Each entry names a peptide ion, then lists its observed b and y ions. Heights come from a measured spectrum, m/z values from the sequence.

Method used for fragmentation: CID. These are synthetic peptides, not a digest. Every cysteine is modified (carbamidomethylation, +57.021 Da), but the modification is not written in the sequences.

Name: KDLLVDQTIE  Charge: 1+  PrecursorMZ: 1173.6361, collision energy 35
357.213	2	b3
362.192	1	y3
470.297	4	b4
490.251	1	y4
569.366	24	b5
605.278	1	y5
684.393	44	b6
704.346	1	y6
812.451	18	b7
817.430	1	y7
913.499	32	b8
930.514	4	y8
1026.583	100	b9
1045.541	1	y9

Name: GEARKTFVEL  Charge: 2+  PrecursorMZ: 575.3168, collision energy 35
187.071	3	b2
258.108	1	b3
261.145	4	y2
322.180	1	b6++
360.213	3	y3
368.716	1	y6++
395.714	5	b7++
414.210	8	b4
445.248	21	b8++
446.766	1	y7++
482.285	100	y8++
507.281	2	y4
509.769	37	b9++
542.305	9	b5
546.806	2	y9++
608.329	1	y5
643.352	7	b6
736.424	3	y6
790.421	14	b7
889.489	39	b8
892.525	1	y7
963.562	1	y8
1018.532	2	b9

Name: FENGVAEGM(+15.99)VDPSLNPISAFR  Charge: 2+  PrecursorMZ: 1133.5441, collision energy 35
322.187	1	y2
391.161	1	b3
393.224	2	y3
448.183	1	b4
480.257	7	y4
547.251	3	b5
551.306	1	y10++
593.341	1	y5
618.288	1	b6
658.354	1	y12++
690.393	29	y6
747.331	3	b7
760.382	1	y14++
804.352	27	b8
804.436	27	y7
824.904	1	y15++
860.422	2	y16++
909.956	1	y17++
917.520	4	y8
938.467	3	y18++
951.388	5	b9
995.489	8	y19++
1004.552	3	y9
1050.456	10	b10
1060.010	1	y20++
1101.605	100	y10
1165.483	31	b11
1216.632	37	y11
1262.536	1	b12
1315.700	11	y12
1349.568	1	b13
1462.652	12	b14
1462.736	12	y13
1519.757	19	y14
1576.695	11	b15
1648.800	9	y15
1673.748	1	b16
1719.837	13	y16
1786.832	4	b17
1818.906	1	y17
1873.864	1	b18
1875.927	1	y18
1944.901	2	b19
1989.970	1	y19

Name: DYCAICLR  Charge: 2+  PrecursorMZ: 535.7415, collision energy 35
175.119	7	y1
279.098	21	b2
281.163	1	y4++
288.203	12	y2
396.696	80	y6++
439.128	50	b3
448.234	100	y3
478.228	6	y7++
510.165	41	b4
561.318	64	y4
623.249	50	b5
632.355	84	y5
783.280	9	b6
792.385	85	y6
896.364	16	b7

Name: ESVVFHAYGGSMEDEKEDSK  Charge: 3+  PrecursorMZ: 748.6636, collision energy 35
217.082	1	b2
234.145	23	y2
303.658	4	y5++
316.150	6	b3
349.172	4	y3
350.177	2	b6++
368.180	6	y6++
415.219	7	b4
425.693	4	y7++
467.227	4	b8++
478.214	7	y4
490.214	6	y8++
524.248	3	b10++
555.735	7	y9++
562.287	8	b5
599.251	12	y10++
606.309	12	y5
627.761	21	y11++
633.285	9	b12++
656.272	48	y12++
699.346	19	b6
735.352	9	y6
737.804	39	y13++
755.319	4	b14++
770.383	8	b7
773.322	24	y14++
819.841	5	b15++
841.852	61	y15++
850.379	16	y7
915.386	79	y16++
933.446	6	b8
948.409	9	b17++
964.920	40	y17++
979.421	13	y8
990.468	4	b9
1005.923	100	b18++
1014.454	13	y18++
1047.489	1	b10
1049.439	11	b19++
1057.970	4	y19++
1110.462	12	y9
1134.521	4	b11
1197.494	2	y10
1254.515	5	y11
1265.562	2	b12
1311.537	2	y12
1394.604	1	b13
1474.600	1	y13
1509.631	1	b14
1545.637	1	y14
1638.674	1	b15

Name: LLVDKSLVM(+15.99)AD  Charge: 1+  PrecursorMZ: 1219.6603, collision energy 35
352.117	1	y3
441.271	4	b4
451.186	1	y4
564.270	1	y5
569.366	11	b5
651.302	2	y6
656.398	13	b6
769.482	23	b7
779.397	11	y7
868.550	100	b8
894.424	13	y8
993.492	6	y9
1015.586	35	b9
1086.623	60	b10
1106.576	1	y10

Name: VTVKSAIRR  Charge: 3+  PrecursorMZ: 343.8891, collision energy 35
166.114	1	y2++
175.119	5	y1
201.123	8	b2
214.647	1	b4++
222.656	1	y3++
258.163	1	b5++
258.174	1	y4++
293.682	1	b6++
365.738	21	y6++
415.272	100	y7++
428.274	4	b8++
428.287	4	b4
444.304	1	y3
465.796	72	y8++
515.319	1	b5
515.341	1	y4
586.356	1	b6
602.373	1	y5
699.440	1	b7
730.468	1	y6

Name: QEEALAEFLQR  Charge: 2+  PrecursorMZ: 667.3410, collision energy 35
258.108	4	b2
303.178	13	y2
346.690	1	y5++
382.208	1	y6++
387.151	5	b3
416.262	18	y3
458.188	5	b4
474.269	1	y8++
538.790	2	y9++
563.330	47	y4
571.272	9	b5
603.312	1	y10++
642.309	8	b6
692.373	56	y5
763.410	100	y6
771.352	7	b7
876.494	29	y7
918.420	4	b8
947.531	13	y8
1031.504	5	b9
1076.573	15	y9
1159.563	4	b10
1205.616	1	y10

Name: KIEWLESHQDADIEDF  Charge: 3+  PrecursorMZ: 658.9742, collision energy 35
186.118	1	b3++
242.186	1	b2
279.158	1	b4++
281.113	7	y2
371.229	1	b3
400.221	1	b6++
410.156	2	y3
443.737	1	b7++
512.267	3	b8++
523.240	2	y4
545.228	1	y9++
576.296	10	b9++
588.744	1	y10++
633.809	1	b10++
638.267	2	y5
653.265	1	y11++
669.328	3	b11++
670.392	1	b5
709.304	2	y6
709.807	2	y12++
726.841	8	b12++
783.383	31	b13++
799.435	1	b6
802.847	1	y13++
824.331	1	y7
847.905	67	b14++
867.368	1	y14++
886.467	1	b7
905.418	100	b15++
923.910	1	y15++
952.389	1	y8
1023.526	2	b8
1089.448	1	y9
1151.584	1	b9
1266.611	1	b10
1305.523	1	y11
1337.648	1	b11
1452.675	1	b12

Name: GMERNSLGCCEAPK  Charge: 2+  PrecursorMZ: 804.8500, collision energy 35
244.166	15	y2
315.203	11	y3
318.112	1	b3
411.168	1	y7++
423.200	1	b8++
444.245	2	y4
474.213	5	b4
503.216	1	b9++
511.226	1	y9++
568.247	1	y10++
583.231	1	b10++
588.256	6	b5
604.276	8	y5
646.298	16	y11++
647.752	4	b11++
675.288	6	b6
683.271	2	b12++
710.819	4	y12++
731.797	3	b13++
764.307	7	y6
776.339	2	y13++
788.372	19	b7
821.328	16	y7
845.393	8	b8
934.412	6	y8
1005.424	10	b9
1021.444	6	y9
1135.487	7	y10
1165.455	4	b10
1291.588	1	y11
1294.497	36	b11
1365.534	100	b12
1420.631	1	y12
1462.587	1	b13

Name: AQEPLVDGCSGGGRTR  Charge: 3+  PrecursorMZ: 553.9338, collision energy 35
175.119	1	y1
200.103	10	b2
245.148	1	y4++
276.167	1	y2
302.170	1	y6++
329.146	12	b3
426.198	1	b4
432.268	1	y3
454.212	4	y9++
489.289	1	y4
511.725	8	y10++
539.282	2	b5
546.311	1	y5
561.259	1	y11++
603.332	1	y6
617.802	2	y12++
638.351	1	b6
666.328	100	y13++
690.364	1	y7
692.817	1	b14++
730.849	90	y14++
743.341	1	b15++
753.378	1	b7
794.878	1	y15++
810.399	1	b8
850.395	1	y8
907.416	1	y9
1057.462	1	b10

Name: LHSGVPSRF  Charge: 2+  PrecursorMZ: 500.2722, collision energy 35
166.086	3	y1
198.106	1	b4++
251.150	60	b2
253.640	1	y4++
296.166	1	b6++
303.174	1	y5++
322.187	1	y2
331.685	1	y6++
338.182	11	b3
375.201	1	y7++
395.204	1	b4
409.219	3	y3
417.733	7	b8++
443.730	29	y8++
494.272	13	b5
506.272	24	y4
591.325	1	b6
605.341	3	y5
662.362	25	y6
678.357	1	b7
749.394	100	y7
834.458	1	b8
886.453	1	y8

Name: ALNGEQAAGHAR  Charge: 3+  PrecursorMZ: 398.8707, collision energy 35
123.582	1	y2++
175.119	1	y1
185.128	100	b2
192.111	1	y3++
220.622	2	y4++
246.156	2	y2
256.140	4	y5++
291.659	3	y6++
299.171	15	b3
355.688	6	y7++
356.193	7	b4
383.215	2	y3
420.210	11	y8++
440.236	12	y4
475.228	1	b10++
485.235	1	b5
510.746	1	b11++
511.274	11	y5
562.284	21	y11++
582.311	4	y6
613.294	1	b6
684.331	2	b7
710.369	4	y7
755.368	1	b8
812.390	1	b9
839.412	1	y8
896.433	1	y9
949.449	1	b10